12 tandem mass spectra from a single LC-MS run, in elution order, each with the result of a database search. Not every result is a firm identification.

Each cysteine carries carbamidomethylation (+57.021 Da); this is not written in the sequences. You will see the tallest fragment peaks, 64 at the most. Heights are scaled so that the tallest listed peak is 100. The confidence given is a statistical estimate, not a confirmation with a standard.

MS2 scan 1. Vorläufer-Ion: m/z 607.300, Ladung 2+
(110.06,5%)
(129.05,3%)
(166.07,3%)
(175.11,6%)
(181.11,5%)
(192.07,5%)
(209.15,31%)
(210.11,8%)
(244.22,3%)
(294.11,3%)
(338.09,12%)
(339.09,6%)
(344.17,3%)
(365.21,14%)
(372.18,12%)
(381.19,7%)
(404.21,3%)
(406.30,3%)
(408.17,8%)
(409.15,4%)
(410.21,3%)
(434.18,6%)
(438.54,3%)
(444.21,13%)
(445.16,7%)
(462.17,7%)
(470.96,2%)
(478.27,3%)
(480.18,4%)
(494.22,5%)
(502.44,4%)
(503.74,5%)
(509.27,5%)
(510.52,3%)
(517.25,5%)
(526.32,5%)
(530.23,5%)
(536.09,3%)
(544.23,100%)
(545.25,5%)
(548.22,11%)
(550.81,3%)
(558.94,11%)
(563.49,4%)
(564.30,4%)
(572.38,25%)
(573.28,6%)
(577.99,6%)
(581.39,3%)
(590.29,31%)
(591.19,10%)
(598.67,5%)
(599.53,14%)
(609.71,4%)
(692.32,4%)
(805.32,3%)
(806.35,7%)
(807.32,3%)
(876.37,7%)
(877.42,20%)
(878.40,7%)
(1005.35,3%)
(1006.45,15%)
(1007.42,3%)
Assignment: AHEANSAETKR (prob. 90%)
Fragment ions: immonium H = 110.06, y1 = 175.11, a2 = 181.11, b2 = 209.15, b3 = 338.09, a4 = 381.19, y3 = 404.21, y7 = 805.32, y8 = 876.37, y9 = 1005.35

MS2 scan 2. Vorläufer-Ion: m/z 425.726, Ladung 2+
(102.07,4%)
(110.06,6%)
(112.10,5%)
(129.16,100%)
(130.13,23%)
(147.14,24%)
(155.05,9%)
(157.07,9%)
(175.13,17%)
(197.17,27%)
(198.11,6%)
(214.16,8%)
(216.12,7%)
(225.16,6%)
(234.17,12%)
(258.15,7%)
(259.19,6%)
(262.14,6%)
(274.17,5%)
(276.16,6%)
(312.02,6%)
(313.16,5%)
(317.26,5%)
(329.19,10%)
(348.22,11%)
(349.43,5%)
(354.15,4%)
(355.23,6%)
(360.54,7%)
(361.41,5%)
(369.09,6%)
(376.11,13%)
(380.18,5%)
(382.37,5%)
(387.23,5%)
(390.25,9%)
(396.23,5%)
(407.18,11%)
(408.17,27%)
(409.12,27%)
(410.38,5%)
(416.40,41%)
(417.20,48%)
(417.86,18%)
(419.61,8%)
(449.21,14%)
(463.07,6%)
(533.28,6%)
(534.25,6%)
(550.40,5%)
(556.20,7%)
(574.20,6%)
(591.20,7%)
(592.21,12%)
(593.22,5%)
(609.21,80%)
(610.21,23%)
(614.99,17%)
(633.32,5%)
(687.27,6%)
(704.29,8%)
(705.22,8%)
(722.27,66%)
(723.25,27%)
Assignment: KICTNSK (prob. 99%)
Fragment ions: y1-H2O = 129.16, y1 = 147.14, a2 = 214.16, y2 = 234.17, y3 = 348.22, precursor-H2O++ = 417.20, y4 = 449.21, y5-H2O = 591.20, y5-NH3 = 592.21, y5-NH3 13C = 593.22, y5 = 609.21, y5 13C = 610.21, b6-NH3 = 687.27, y6 = 722.27, y6 13C = 723.25

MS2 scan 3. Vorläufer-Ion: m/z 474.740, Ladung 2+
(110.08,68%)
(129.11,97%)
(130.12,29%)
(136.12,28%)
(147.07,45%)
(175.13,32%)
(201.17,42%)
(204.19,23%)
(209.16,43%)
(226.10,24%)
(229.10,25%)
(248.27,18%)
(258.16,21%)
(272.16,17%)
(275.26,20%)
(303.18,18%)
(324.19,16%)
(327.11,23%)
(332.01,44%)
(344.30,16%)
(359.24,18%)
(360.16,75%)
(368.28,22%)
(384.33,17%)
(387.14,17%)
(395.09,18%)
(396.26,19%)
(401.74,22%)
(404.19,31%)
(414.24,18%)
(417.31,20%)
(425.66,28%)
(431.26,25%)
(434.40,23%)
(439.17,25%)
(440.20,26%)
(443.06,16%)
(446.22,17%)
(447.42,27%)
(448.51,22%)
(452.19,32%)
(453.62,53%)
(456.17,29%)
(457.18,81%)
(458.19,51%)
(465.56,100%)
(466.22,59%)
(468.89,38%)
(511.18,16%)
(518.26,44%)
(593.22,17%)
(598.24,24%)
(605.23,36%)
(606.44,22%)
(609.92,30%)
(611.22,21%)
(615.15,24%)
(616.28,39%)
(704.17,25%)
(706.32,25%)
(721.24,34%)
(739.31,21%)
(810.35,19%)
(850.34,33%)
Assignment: QNTSSVGQK (prob. 99%)
Fragment ions: y1-H2O = 129.11, y1 = 147.07, b2-NH3 = 226.10, y2-NH3 = 258.16, y2 = 275.26, y6++ = 303.18, b3-NH3 = 327.11, y3 = 332.01, b3 = 344.30, y4-NH3 or b4-NH3 = 414.24, y4 or b4 = 431.26, precursor-H2O++ = 465.56, y5 = 518.26, y6 = 605.23, y7 = 706.32

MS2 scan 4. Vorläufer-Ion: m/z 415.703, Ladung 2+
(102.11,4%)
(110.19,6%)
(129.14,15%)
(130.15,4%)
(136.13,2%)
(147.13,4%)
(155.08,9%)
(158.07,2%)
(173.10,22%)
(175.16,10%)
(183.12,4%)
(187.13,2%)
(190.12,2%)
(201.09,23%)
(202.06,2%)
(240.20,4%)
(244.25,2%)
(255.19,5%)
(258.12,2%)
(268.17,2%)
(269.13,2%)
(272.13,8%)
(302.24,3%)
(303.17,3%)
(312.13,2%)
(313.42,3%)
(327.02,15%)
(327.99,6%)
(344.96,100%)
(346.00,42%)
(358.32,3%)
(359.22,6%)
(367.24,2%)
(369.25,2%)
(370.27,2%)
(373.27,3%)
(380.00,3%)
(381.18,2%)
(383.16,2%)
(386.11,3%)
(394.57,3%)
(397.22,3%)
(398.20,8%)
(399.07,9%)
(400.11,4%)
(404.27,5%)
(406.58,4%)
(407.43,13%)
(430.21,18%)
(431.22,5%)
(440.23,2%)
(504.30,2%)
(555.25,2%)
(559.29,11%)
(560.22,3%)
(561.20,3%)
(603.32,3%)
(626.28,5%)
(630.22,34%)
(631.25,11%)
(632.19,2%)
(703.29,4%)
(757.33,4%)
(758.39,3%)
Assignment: AEAEASPR (prob. 95%)
Fragment ions: y1-NH3 = 158.07, a2 = 173.10, y1 = 175.16, b2-H2O = 183.12, b2 = 201.09, y3 = 359.22, b4-H2O = 383.16, y4 = 430.21, y4 13C = 431.22, y5 = 559.29, y5 13C = 560.22, y6 = 630.22, y6 13C = 631.25

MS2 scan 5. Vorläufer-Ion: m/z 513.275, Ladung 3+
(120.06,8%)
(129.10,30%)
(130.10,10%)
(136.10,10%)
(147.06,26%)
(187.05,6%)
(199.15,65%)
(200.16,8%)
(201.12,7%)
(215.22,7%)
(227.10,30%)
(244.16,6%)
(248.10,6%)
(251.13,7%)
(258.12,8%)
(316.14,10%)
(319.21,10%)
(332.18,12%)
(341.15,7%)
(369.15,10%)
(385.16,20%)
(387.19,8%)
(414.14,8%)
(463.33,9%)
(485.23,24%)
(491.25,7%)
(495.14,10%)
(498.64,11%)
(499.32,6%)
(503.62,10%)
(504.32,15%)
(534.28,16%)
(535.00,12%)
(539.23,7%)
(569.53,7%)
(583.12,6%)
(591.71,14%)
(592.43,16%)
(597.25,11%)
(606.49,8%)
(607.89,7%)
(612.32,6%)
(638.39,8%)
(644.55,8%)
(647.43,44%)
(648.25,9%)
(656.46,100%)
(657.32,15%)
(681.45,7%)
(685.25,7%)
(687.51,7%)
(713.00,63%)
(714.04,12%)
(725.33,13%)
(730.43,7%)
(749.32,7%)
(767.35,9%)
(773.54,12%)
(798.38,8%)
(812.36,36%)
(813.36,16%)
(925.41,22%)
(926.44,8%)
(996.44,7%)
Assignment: LLEDAALSKYDATK (prob. 99%)
Fragment ions: y1-H2O = 129.10, immonium Y = 136.10, y1 = 147.06, a2 = 199.15, b2 = 227.10, y2 = 248.10, y3 = 319.21, y8++ = 463.33, y9++ = 498.64, y10++ = 534.28, y11++ = 591.71, y5 = 597.25, y12-H2O++ = 647.43, y12++ = 656.46, y13++ = 713.00, y6 = 725.33, y7 = 812.36, y8 = 925.41, y8 13C = 926.44, y9 = 996.44

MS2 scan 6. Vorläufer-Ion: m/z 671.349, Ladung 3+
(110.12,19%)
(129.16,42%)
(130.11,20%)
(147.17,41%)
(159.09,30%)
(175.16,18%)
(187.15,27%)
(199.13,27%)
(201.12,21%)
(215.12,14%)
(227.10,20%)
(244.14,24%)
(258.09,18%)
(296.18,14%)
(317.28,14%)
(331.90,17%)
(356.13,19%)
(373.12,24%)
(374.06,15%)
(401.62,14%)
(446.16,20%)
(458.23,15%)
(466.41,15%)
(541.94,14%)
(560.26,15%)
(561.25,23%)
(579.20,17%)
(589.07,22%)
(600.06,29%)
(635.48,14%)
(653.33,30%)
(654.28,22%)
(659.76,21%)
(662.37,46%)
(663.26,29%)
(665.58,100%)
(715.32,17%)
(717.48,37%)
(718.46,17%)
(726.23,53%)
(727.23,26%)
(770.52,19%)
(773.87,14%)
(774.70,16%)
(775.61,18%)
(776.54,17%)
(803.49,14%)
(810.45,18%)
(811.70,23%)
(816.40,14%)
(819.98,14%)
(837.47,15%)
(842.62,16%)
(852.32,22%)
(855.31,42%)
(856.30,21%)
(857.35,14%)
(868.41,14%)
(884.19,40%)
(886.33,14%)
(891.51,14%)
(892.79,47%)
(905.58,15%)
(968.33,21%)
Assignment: TLNHLDISSNDLKDEGLK (prob. 99%)
Fragment ions: immonium H = 110.12, y1-H2O = 129.16, y1 = 147.17, y3++ = 159.09, a2 = 187.15, b2 = 215.12, y3 = 317.28, y4 = 446.16, b4 = 466.41, y5 = 561.25, b5 = 579.20, b12-H2O++ = 653.33, y12++ = 659.76, b12++ = 662.37, precursor-H2O+++ = 665.58, y13++ = 717.48, b13++ = 726.23, y14++ = 773.87, y15++ = 842.62

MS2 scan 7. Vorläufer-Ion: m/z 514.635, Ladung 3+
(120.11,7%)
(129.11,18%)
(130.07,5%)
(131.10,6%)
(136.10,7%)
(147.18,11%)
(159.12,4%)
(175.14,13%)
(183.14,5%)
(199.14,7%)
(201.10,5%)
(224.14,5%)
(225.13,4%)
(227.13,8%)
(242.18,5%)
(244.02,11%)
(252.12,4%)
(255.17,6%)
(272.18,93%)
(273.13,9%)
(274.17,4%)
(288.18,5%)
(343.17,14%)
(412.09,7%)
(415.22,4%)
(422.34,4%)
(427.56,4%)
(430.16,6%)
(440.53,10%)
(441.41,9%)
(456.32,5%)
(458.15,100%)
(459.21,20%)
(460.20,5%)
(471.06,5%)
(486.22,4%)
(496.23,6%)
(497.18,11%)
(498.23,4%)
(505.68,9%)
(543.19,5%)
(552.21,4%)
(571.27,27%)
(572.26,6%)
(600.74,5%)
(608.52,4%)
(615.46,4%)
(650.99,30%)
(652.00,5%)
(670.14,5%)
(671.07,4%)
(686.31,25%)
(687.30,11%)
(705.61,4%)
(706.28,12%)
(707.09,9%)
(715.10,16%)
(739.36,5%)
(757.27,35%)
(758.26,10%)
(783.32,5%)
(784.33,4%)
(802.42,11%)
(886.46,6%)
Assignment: IQATEIAKEQGLLK (prob. 90%)
Fragment ions: y1-H2O = 129.11, y1 = 147.18, b2-H2O = 224.14, b5++ = 272.18, y4 = 430.16, b5 = 543.19, y11++ = 615.46, y12++ = 650.99, y13++ = 715.10, y8 = 886.46

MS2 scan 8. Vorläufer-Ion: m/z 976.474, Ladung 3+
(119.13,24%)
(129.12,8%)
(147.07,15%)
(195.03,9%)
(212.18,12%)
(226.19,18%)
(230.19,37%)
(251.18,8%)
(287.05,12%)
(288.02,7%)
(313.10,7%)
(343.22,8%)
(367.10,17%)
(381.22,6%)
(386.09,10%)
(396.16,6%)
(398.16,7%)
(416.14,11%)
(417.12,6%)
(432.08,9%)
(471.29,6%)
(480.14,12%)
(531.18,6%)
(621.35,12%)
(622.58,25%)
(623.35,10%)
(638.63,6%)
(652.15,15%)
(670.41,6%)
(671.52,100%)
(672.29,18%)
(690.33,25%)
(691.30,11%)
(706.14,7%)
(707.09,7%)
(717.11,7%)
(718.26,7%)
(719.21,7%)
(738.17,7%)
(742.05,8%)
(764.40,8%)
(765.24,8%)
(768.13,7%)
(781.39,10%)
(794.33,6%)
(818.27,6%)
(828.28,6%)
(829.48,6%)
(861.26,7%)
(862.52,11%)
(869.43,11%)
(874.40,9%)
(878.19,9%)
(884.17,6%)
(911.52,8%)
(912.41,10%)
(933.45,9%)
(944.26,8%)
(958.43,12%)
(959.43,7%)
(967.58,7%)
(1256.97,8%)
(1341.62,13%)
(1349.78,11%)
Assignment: TQGEMSTACPKPNPSPPGASNQPLLGYK (prob. 90%)
Fragment ions: y1-H2O = 129.12, y1 = 147.07, b2 = 230.19, b3 = 287.05, y3 = 367.10, b4-H2O = 398.16, b4 = 416.14, y4 = 480.14, y18+++ or y12++ = 622.58, y13++ = 671.52, y6 = 690.33, y6 13C = 691.30, b7-NH3 = 718.26, y7 = 818.27, y17++ = 869.43, y18++ = 933.45, y24++ = 1256.97, y13 = 1341.62, y26++ = 1349.78

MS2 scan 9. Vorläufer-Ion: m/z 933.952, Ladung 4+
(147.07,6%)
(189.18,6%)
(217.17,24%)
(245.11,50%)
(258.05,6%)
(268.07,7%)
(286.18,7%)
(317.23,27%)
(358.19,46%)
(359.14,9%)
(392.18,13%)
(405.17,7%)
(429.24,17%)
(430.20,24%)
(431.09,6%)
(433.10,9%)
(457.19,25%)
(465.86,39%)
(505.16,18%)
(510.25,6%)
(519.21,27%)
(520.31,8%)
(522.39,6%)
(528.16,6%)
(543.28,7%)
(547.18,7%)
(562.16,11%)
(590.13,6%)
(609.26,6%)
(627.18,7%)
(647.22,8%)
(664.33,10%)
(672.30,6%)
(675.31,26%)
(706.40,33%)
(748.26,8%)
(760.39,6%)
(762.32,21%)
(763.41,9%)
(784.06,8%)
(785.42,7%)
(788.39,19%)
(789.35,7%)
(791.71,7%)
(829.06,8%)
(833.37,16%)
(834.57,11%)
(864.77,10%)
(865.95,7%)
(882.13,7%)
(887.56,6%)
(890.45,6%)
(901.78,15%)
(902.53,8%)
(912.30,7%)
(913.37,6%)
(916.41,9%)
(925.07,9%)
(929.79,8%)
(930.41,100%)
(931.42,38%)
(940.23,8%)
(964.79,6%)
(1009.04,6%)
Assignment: STPFIVPSSPTEQGGRKDEPM[Oxidation]DMSVIPAGGEPFQK (prob. 50%); or STPFIVPSSPTEQGGRKDEPMDM[Oxidation]SVIPAGGEPFQK (prob. 40%)
The site of the modification is ambiguous.
Fragment ions (best match): y1 = 147.07, b2 = 189.18, b4++ = 217.17, b3-H2O = 268.07, b3 = 286.18, b4 = 433.10, y9++ = 465.86, y4 = 519.21, y4 13C = 520.31, y10++ = 522.39, b5-H2O = 528.16, y7 = 762.32, y7 13C = 763.41, y22+++ = 788.39, y8 = 833.37, y8 13C = 834.57, b9 = 916.41, y17++ = 925.07, y9 = 930.41, y9 13C = 931.42

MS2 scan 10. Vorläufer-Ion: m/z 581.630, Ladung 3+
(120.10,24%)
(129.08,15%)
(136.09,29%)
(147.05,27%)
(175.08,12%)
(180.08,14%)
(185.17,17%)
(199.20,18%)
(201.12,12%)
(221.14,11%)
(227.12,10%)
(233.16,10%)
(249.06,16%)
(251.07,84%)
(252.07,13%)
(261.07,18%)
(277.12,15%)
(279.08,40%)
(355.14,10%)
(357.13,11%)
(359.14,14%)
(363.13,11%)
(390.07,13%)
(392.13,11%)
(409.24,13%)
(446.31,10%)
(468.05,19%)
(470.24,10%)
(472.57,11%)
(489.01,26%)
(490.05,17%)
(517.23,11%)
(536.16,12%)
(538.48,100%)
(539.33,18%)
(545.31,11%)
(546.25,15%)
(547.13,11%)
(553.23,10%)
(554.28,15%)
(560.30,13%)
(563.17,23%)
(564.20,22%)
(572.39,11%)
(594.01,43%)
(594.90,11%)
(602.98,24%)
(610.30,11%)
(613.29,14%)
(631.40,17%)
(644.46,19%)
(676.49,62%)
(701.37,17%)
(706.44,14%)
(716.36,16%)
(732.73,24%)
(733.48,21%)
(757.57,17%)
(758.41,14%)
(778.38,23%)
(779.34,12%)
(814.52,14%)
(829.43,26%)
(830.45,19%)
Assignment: DYIM[Oxidation]EPSIFNTLKR (prob. 99%)
Fragment ions: immonium F = 120.10, immonium Y = 136.09, y1 = 175.08, a2 = 251.07, b2 = 279.08, b3 = 392.13, y7++ = 446.31, y4 = 517.23, y9++ = 538.48, y10-H2O++ = 594.01, y10++ = 602.98, y5 = 631.40, y11++ = 676.49, y6 = 778.38, y6 13C = 779.34, y13++ = 814.52

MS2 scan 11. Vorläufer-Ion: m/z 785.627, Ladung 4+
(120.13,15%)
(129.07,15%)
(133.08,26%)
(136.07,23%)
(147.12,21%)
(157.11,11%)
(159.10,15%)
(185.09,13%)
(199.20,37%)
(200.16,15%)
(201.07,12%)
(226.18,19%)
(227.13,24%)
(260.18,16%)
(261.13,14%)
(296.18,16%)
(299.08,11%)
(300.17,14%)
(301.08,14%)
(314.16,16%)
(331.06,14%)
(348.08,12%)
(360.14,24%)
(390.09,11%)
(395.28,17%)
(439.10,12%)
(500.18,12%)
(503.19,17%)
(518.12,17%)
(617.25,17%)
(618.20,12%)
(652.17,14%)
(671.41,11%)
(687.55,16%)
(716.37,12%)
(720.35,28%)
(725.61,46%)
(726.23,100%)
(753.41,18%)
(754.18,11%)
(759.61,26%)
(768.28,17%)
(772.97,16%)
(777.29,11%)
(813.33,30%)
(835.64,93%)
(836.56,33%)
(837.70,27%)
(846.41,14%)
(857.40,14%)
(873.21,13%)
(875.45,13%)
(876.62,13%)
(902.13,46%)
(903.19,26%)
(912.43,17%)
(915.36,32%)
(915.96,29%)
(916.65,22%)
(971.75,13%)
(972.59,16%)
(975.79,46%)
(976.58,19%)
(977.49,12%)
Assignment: GTCAQVCSTPQFEELESVLKEKDNEIK (prob. 99%)
Fragment ions: immonium F = 120.13, y1-H2O = 129.07, y1 = 147.12, b2 = 159.10, y2 = 260.18, b4 = 390.09, b5-H2O = 500.18, y4 = 503.19, b5 = 518.12, b6 = 617.25, y13++ = 772.97, b7 = 777.29, y7-H2O = 857.40, y7 = 875.45, y15++ = 902.13, y16++ = 975.79

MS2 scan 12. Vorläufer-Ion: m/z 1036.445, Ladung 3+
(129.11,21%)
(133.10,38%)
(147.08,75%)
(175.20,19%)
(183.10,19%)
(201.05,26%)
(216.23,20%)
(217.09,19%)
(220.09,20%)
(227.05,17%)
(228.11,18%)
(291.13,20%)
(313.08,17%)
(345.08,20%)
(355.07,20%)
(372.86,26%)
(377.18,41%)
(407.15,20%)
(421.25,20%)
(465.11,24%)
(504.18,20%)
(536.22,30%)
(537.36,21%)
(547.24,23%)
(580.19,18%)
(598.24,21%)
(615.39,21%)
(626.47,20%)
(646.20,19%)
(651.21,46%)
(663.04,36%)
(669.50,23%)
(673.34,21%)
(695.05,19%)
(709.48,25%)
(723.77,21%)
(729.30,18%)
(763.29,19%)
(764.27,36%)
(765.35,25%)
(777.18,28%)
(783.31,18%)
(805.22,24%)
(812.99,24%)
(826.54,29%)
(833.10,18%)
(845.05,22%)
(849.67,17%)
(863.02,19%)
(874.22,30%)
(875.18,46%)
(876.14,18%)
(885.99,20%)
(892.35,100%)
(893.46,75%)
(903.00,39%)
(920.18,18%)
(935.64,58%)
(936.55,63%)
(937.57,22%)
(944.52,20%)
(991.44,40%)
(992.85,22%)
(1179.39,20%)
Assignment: SECSQASCTESKSEVDEMAVQLDDVFR (prob. 99%)
Fragment ions: b3 = 377.18, y3 = 421.25, y4 = 536.22, y5 = 651.21, b6 = 663.04, y6 = 764.27, b14-H2O++ = 777.18, y7 = 892.35, y8 = 991.44, y20++ = 1179.39

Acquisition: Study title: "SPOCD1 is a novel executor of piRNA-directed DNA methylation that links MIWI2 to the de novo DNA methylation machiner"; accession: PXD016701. The material is from Mus musculus. Recorded for this sample: material: foetal testis; time: embryonic day 16.5; genotype: Spocd1 HA-tagged (Spocd1HA/+); treatment: benzonase; extract: anti-HA immunoprecipitation. The proteins had been digested by trypsin. Fragmentation by HCD; spectra measured on Orbitrap Fusion Lumos. Fragment m/z values are accurate only to about 0.5.